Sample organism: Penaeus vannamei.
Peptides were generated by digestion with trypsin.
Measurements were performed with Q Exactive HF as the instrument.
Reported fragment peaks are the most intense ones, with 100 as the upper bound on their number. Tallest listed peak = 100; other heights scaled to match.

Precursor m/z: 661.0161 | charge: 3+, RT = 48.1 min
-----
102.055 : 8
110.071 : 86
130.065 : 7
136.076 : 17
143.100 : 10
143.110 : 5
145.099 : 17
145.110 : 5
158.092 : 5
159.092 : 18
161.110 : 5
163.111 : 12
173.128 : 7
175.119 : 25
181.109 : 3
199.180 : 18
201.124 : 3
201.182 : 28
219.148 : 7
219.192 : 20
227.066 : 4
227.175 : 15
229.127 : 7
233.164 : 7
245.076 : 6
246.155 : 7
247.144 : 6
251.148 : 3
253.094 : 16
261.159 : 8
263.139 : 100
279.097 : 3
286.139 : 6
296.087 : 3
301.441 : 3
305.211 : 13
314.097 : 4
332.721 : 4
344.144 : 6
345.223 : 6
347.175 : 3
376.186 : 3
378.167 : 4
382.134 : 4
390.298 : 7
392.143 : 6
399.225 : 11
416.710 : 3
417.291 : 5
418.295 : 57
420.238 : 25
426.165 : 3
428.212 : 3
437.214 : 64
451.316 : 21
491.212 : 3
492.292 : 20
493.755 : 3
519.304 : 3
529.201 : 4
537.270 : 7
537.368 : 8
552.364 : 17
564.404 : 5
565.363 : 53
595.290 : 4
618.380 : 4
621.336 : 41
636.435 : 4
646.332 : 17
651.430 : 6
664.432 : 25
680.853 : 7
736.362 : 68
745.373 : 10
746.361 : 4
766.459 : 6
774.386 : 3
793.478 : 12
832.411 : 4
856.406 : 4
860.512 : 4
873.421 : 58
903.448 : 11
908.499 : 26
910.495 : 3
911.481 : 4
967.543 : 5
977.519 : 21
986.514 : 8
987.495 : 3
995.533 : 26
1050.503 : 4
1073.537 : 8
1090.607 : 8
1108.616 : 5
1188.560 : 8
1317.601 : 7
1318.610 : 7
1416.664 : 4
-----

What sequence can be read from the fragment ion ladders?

The neutral mass of the precursor (m/z 661.0161, 3+) is 1980.026 Da.

y series, read from the C-terminus, starting from water plus a proton (19.018):
y1 175.119: +156.101 = R
y2 246.155: +71.036 = A
y3 345.223: +99.068 = V
y4 492.292: +147.069 = F
y5 621.336: +129.044 = E
y6 736.362: +115.026 = D
y7 873.421: +137.059 = H
y9 1073.537: +200.116 = a gap, perhaps L/I + S, or T + V
y10 1188.560: +115.023 = D
y11 1317.601: +129.041 = E
y12 1416.664: +99.063 = V
MH+ minus the last y ion: 564.37 = a gap, perhaps F + L/I, after taking off the terminal +304.21

The b series is read from the N-terminus and starts from a proton (1.007):
b1 418.295: +417.288 = L/I with the terminal +304.21
b2 565.363: +147.068 = F
b3 664.432: +99.069 = V
b4 793.478: +129.046 = E
b5 908.499: +115.021 = D
b6 995.533: +87.034 = S
b7 1108.616: +113.083 = L/I

The matched peptide reads [iTRAQ8plex]-LFVEDSIHDEFVAR and has a calculated mass of 1980.026 Da. The steps do not tell L from I, so the letters chosen there are not shown by the ladders.

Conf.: 99%
What each peak is: 102.055 [imm E], 110.071 [imm H], 158.092 [y1-NH3+], 173.128 [int SI-CO], 175.119 [y1+], 201.124 [int SI], 219.148 [int FV-CO], 227.066 [int ED-H2O], 229.127 [y2-NH3+], 245.076 [int ED], 246.155 [y2+], 247.144 [int FV], 251.148 [int IH], 253.094 [int HD], 305.211 [tag ion], 344.144 [int VED], 345.223 [y3+], 376.186 [int FVE], 382.134 [int HDE], 390.298 [a1+], 392.143 [int DEF], 418.295 [b1+], 428.212 [y7-H2O++], 437.214 [y7++], 491.212 [int FVED], 492.292 [y4+], 493.755 [y8++], 529.201 [int HDEF], 537.270 [y9++], 537.368 [a2+], 565.363 [b2+], 621.336 [y5+], 636.435 [a3+], 664.432 [b3+], 680.853 [b9++], 736.362 [y6+], 745.373 [b10++], 793.478 [b4+], 873.421 [y7+], 908.499 [b5+], 967.543 [a6+], 977.519 [b6-H2O+], 995.533 [b6+], 1073.537 [y9+], 1090.607 [b7-H2O+], 1108.616 [b7+], 1188.560 [y10+], 1317.601 [y11+], 1318.610 [y11+ isotope], 1416.664 [y12+]